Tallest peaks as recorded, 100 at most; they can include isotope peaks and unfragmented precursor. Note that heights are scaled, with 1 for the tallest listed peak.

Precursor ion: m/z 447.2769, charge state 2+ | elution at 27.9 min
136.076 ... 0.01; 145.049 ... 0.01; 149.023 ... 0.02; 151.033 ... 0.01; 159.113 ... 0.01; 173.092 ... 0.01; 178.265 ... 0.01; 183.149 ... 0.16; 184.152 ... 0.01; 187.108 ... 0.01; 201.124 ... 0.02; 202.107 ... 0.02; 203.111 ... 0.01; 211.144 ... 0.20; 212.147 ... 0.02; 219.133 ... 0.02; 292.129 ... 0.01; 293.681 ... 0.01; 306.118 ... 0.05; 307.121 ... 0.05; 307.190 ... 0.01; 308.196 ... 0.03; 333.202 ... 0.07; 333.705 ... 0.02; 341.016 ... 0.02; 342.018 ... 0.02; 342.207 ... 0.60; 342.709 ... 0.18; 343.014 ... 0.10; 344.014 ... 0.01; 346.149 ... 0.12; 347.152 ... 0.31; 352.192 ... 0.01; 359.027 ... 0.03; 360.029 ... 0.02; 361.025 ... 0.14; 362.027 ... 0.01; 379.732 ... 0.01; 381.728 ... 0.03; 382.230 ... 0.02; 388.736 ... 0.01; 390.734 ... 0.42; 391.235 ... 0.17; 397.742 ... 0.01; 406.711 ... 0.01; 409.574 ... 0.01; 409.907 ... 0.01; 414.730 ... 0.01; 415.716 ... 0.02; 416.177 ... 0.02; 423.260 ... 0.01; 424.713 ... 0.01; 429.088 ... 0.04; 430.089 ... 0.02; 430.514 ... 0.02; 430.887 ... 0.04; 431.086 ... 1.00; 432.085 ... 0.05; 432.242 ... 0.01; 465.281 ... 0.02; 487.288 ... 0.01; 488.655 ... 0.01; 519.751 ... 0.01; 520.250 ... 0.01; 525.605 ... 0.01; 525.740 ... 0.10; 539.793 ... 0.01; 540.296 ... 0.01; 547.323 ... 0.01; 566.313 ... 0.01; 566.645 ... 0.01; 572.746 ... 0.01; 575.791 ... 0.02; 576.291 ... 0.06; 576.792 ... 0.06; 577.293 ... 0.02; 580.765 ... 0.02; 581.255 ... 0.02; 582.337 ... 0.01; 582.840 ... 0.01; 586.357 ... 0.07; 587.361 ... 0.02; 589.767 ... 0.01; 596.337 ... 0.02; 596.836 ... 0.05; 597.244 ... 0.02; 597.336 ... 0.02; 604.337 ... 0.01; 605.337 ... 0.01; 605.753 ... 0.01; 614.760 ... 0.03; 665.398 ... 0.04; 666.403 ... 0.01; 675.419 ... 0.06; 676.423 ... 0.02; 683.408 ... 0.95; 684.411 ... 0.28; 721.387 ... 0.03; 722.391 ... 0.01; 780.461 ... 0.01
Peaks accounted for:
219.133 → y2 +TV
586.357 → y6
293.681 → y6 2+
683.408 → y7 +P
342.207 → y7 2+
780.461 → y8 +P
390.734 → y8 2+
211.144 → b2 +LP
308.196 → b3 +P
547.323 → b6 +PAA
675.419 → b7 +K
388.736 → b8 2+ +T
201.124 → y2-H2O
665.398 → y7-H2O
333.202 → y7-H2O 2+
381.728 → y8-H2O 2+
379.732 → b8-H2O 2+
183.149 → a2
465.281 → internal PPAAK
184.152 → a2 iso1
212.147 → b2 iso1
333.705 → y7-H2O 2+ iso1
342.709 → y7 2+ iso1
382.230 → y8-H2O 2+ iso1
391.235 → y8 2+ iso1
587.361 → y6 iso1
666.403 → y7-H2O iso1
676.423 → b7 iso1
684.411 → y7 iso1
Putative peptide: LPPPAAKTV - high, 99%
Chemical formula: C42H72N10O11
Explained intensity: 54%
Backbone bonds with an ion: 6 of 8
Protein: E3 ubiquitin-protein ligase RNF181 (RNF181, Q9P0P0)
Protein positions: 50-58

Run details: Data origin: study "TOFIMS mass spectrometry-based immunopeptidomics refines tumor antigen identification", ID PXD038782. The biological material was derived from Homo sapiens. Sample details: extract: HLA ligand immunoaffinity purification; method: Orbitrap Fusion Lumos DDA. No protease was used to prepare these peptides. Fragmentation was done with CID.